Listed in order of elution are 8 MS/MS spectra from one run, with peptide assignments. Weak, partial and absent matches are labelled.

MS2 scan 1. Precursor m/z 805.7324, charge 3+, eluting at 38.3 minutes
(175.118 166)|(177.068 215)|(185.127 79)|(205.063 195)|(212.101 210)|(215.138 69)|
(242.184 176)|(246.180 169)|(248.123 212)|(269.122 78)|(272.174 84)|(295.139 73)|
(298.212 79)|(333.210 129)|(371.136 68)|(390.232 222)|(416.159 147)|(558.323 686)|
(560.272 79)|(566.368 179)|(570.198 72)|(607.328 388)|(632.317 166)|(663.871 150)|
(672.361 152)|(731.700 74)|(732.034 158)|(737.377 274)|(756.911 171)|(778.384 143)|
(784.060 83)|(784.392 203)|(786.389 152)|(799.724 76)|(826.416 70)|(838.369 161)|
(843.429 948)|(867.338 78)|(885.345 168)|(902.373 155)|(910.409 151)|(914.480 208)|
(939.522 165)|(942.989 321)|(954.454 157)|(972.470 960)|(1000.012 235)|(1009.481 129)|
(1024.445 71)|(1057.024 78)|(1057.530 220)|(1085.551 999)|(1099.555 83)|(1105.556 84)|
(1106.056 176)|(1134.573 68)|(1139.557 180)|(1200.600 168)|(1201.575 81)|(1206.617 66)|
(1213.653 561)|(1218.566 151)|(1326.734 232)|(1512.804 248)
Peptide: MAPDNGSEIWVKLEGNNPAGSVK picked at isotope +2
Match probability: 99%
Molecular formula: C104H165N29O35S | Neutral mass: 2414.175 Da (M+2 peak) | Stretches of unproven order: M1-A2, S7-V11, G15-N16, P18-A19, V22-K23
Fragment annotation:
internal NP: 212.101
internal KL: 242.184
y2: 246.180
y3: 333.210
y4: 390.232
y6: 558.323
y12 2+: 607.328
y7: 672.361
y9: 843.429
y17 2+: 914.480
y18 2+: 942.989
y10-H2O: 954.454
y10: 972.470
y19 2+: 1000.012
y20 2+: 1057.530
y11: 1085.551
y21 2+: 1106.056
y12: 1213.653

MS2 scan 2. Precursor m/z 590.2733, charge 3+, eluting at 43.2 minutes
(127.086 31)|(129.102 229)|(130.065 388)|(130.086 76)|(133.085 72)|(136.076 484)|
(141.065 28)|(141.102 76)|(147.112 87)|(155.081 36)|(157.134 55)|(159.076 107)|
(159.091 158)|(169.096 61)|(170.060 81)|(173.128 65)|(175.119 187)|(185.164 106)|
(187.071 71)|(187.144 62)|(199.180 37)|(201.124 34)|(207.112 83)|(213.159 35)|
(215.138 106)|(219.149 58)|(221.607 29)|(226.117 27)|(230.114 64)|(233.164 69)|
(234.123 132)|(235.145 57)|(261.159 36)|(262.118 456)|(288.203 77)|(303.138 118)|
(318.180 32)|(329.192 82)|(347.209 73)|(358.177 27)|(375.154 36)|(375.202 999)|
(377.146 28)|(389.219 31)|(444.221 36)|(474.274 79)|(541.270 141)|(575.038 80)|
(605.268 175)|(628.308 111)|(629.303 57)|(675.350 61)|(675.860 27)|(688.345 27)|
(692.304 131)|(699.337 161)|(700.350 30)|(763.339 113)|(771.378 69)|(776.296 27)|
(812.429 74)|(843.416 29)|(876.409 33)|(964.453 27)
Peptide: GEMNFDVVIASPDAM(ox)R picked at isotope +1
Match probability: 75%
Neutral mass: 1767.798 Da (M+1 peak)
Fragment annotation:
a2: 159.076
y1: 175.119
b2: 187.071
y5 2+: 303.138
y3-CH4SO: 329.192
y4-CH4SO: 444.221
y5-CH4SO: 541.270
y5: 605.268
y6-CH4SO: 628.308
y6: 692.304
y7-CH4SO: 699.337
y7: 763.339
b7-NH3: 776.296
y8-CH4SO: 812.429

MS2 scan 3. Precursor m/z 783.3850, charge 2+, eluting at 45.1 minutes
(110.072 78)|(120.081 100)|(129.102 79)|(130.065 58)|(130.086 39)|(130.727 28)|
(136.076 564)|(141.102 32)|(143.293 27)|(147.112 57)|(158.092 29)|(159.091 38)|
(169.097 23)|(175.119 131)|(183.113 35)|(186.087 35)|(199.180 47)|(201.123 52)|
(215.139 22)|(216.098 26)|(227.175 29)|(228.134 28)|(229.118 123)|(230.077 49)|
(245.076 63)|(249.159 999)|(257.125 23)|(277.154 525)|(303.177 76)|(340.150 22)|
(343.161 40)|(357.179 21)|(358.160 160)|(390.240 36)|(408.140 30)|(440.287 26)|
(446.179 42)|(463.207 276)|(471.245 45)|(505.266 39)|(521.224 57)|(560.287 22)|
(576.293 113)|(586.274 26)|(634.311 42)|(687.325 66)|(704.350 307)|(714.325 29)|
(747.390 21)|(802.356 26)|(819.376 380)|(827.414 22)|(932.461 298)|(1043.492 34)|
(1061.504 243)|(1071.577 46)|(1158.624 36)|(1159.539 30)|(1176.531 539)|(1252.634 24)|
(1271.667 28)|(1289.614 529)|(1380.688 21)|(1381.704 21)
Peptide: unassigned
Neutral mass: 1564.755 Da

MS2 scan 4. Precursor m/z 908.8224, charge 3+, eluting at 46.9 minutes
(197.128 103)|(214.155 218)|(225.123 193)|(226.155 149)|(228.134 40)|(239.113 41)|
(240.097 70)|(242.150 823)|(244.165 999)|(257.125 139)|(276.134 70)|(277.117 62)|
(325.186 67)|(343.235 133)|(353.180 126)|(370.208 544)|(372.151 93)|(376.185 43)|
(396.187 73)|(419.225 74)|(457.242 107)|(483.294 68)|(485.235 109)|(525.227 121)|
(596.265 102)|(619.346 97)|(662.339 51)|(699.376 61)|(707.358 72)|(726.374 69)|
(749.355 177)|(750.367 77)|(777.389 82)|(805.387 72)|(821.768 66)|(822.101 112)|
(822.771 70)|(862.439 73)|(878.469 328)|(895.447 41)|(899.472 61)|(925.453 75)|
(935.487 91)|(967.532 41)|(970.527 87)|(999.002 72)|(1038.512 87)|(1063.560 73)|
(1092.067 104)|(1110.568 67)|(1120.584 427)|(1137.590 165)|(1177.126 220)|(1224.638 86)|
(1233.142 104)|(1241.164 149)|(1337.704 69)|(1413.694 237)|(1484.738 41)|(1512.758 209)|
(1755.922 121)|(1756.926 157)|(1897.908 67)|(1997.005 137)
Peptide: LQELGGGEAIPLEGREENIVFEVPK picked at isotope +1
Match probability: 90%
Molecular formula: C121H195N31O40 | Neutral mass: 2723.445 Da (M+1 peak) | Stretches of unproven order: L1-Q2, G7-E8, A9-I10, P11-V20, F21-E22, P24-K25
Fragment annotation:
internal VP: 197.128
a2: 214.155
b2-NH3: 225.123
y2-H2O: 226.155
internal NI: 228.134
b2: 242.150
y2: 244.165
internal FE: 277.117
y3: 343.235
b3-H2O: 353.180
internal VFE: 376.185
y5: 619.346
y15 2+: 878.469
y17 2+: 970.527
y19 2+: 1063.560
y20 2+: 1092.067
y21 2+: 1120.584
y22 2+: 1177.126
y23-NH3 2+: 1233.142
y15: 1755.922
y15 iso1: 1756.926

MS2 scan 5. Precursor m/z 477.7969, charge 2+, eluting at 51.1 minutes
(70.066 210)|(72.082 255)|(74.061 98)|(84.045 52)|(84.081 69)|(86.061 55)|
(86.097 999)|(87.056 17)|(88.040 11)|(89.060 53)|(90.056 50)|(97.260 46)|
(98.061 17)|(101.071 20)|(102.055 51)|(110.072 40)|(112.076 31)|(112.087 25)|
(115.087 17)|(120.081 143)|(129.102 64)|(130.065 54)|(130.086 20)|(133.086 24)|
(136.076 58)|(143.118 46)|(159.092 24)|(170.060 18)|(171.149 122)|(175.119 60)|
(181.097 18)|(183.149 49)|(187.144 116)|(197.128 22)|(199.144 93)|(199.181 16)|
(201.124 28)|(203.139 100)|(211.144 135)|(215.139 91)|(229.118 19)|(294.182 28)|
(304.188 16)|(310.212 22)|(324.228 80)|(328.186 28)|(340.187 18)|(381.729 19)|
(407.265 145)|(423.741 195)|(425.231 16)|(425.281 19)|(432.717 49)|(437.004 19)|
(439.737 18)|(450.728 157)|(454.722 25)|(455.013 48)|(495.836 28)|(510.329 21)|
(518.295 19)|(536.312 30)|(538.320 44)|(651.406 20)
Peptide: VVEPLITLA
Match probability: 85%
Molecular formula: C45H79N9O13 | Error: -0.5 ppm | Neutral mass: 953.579 Da | Stretches of unproven order: P4-L5
Fragment annotation:
P immonium: 70.066
V immonium: 72.082
T immonium: 74.061
E-H2O immonium: 84.045
L/I immonium: 86.097
y1: 90.056
E immonium: 102.055
a2: 171.149
internal PL-CO: 183.149
internal IT-CO: 187.144
internal IT-H2O: 197.128
b2: 199.144
internal VE-CO: 201.124
y2: 203.139
internal PL: 211.144
internal IT: 215.139
internal VE: 229.118
y3: 304.188
internal PLI: 324.228
b3: 328.186
internal EPL: 340.187
a5: 510.329
b5: 538.320
b6: 651.406

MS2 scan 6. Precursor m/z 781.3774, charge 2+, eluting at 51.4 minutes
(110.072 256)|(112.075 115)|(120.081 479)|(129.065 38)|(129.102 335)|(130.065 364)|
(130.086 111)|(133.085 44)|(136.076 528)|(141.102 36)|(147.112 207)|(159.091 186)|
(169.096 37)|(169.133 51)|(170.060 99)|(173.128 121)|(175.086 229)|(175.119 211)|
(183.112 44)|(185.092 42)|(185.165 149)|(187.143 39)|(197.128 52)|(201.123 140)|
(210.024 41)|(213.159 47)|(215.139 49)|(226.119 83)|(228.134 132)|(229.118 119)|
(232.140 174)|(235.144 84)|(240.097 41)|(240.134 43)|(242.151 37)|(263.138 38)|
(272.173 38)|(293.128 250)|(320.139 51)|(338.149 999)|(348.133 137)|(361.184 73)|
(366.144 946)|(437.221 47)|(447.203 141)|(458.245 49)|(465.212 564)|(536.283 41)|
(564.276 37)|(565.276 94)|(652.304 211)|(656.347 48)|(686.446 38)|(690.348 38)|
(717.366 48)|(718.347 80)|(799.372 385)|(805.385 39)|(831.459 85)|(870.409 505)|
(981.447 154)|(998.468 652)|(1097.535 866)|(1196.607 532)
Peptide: W(ox)YVVQAFSGFEGR
Match probability: 60%
Neutral mass: 1560.740 Da
Fragment annotation:
F immonium: 120.081
Y immonium: 136.076
W immonium: 159.091
a1: 175.086
y1: 175.119
internal VQ: 228.134
y2: 232.140
internal YV-CO: 235.144
internal YV: 263.138
a2: 338.149
b2-H2O: 348.133
y3: 361.184
b2: 366.144
a3: 437.221
b3-H2O: 447.203
b3: 465.212
a4: 536.283
b4: 564.276
y5: 565.276
y6: 652.304
y7: 799.372
y8: 870.409
y9-NH3: 981.447
y9: 998.468
y10: 1097.535
y11: 1196.607

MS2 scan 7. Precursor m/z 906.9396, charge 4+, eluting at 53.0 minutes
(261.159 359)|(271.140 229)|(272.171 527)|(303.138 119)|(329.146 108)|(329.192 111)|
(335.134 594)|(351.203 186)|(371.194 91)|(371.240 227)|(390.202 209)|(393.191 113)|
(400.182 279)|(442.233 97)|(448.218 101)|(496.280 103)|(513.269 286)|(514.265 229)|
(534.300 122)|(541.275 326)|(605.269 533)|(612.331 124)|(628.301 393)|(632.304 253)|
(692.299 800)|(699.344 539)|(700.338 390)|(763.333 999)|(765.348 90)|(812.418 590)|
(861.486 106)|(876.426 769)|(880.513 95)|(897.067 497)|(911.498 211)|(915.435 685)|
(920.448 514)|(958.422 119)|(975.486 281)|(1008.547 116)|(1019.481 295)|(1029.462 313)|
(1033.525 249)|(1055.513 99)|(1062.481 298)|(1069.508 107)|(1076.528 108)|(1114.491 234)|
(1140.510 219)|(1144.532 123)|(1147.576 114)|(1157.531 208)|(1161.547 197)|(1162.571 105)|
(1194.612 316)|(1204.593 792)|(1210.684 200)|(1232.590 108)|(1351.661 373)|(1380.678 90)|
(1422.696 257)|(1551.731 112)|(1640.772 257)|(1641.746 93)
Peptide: AAGAELVGMEDLAEQIKKGEMN(deam)FDVVIASPDAM(ox)R picked at isotope +2
Match probability: 65%
Lower-ranked matches: AAGAELVGMEDLAEQ(deam)IKKGEMNFDVVIASPDAM(ox)R picked at isotope +2 (15%); AAGAELVGMEDLAEQIKKGEMNFDVVIASPDAM(ox)R picked at isotope +3 (10%)
Neutral mass: 3623.729 Da (M+2 peak)
Fragment annotation (top candidate):
b4: 271.140
y5 2+: 303.138
internal AEQ: 329.146
y3-CH4SO: 329.192
internal EQI: 371.194
y3: 393.191
b5: 400.182
b6: 513.269
y5-CH4SO: 541.275
y5: 605.269
b7: 612.331
y6-CH4SO: 628.301
y6: 692.299
y7-CH4SO: 699.344
y7: 763.333
y8-CH4SO: 812.418
y8: 876.426
y9-CH4SO: 911.498
y9: 975.486
b12: 1157.531

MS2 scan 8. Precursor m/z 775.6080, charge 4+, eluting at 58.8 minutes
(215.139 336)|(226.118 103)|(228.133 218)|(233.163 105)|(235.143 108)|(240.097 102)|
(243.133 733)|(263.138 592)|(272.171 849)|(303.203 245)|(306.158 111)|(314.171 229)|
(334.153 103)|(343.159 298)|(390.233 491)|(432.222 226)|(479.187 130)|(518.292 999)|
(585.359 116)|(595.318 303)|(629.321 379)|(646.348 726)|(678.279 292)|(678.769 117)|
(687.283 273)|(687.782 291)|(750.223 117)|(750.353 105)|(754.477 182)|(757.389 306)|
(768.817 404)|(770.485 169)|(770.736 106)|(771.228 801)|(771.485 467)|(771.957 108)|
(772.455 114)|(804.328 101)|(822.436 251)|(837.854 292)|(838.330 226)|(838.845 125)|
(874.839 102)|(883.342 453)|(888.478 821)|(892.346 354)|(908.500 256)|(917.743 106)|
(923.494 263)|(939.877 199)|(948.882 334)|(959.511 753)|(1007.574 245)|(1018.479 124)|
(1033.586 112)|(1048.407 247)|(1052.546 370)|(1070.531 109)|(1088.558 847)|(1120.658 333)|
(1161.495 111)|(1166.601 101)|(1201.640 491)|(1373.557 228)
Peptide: LNDAC(cam)C(cam)GTAHSSVYC(cam)SILEALEQGASGVK picked at isotope +2
Match probability: 90%
Molecular formula: C127H205N37O47S3 | Neutral mass: 3098.403 Da (M+2 peak) | Stretches of unproven order: L1-N2, A4-V13, C15-I17, L21-E22, G24-A25, G27-K29
Fragment annotation:
internal LE-CO: 215.139
b2: 228.133
internal VY-CO: 235.143
internal LE: 243.133
internal VY: 263.138
y3: 303.203
internal LEA: 314.171
b3: 343.159
y4: 390.233
y6: 518.292
y7-NH3: 629.321
y7: 646.348
b13-H2O 2+: 678.279
b13-NH3 2+: 678.769
b13 2+: 687.283
b13 2+ iso1: 687.782
y8-H2O: 757.389
b14 2+: 768.817
b16-H2O 2+: 883.342
y9: 888.478
b17-H2O 2+: 939.877
b17 2+: 948.882
y10: 959.511
y11: 1088.558
y12: 1201.640
b13: 1373.557

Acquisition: The sample was digested using trypsin. Fragmentation = HCD.